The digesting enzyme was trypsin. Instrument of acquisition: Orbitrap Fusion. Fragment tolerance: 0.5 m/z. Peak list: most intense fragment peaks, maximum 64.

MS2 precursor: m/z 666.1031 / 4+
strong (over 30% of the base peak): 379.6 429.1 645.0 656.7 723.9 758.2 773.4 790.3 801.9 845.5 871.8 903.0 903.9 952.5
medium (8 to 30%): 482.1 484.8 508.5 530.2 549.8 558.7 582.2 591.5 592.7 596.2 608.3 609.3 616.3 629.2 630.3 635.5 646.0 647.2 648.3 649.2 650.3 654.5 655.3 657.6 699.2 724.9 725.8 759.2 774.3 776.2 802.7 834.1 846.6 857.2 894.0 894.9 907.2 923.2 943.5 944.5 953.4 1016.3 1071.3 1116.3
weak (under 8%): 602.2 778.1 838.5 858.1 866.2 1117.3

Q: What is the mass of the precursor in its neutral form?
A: It is 2660.383 Da, since (m/z − 1.00728) × 4 gives that value.

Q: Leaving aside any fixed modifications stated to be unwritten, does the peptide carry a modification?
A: No, nothing to report.

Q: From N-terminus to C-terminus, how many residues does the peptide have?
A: Length: 24 residues.

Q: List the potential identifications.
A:
* HSEQYLVDSGVTYTLIRPGGLLDK | very strong

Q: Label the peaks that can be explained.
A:
903.0 → y17++
723.9 → y13++
429.1 → b7++
801.9 → y15++
952.5 → y18++
758.2 → b6
845.5 → y16++
773.4 → y14++
379.6 → b6++
608.3 → b11++
759.2 → b6 13C
482.1 → b4
602.2 → y6

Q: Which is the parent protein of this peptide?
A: NAD(P)-binding domain-containing protein (KP509_09G003700, A0A8T2TXJ9), residues 159 to 182.

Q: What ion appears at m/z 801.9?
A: The ion at m/z 801.9 is y15++, corresponding to the last 15 residues (GVTYTLIRPGGLLDK), charge 2+.

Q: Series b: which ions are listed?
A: b4, b6, b7 and b11.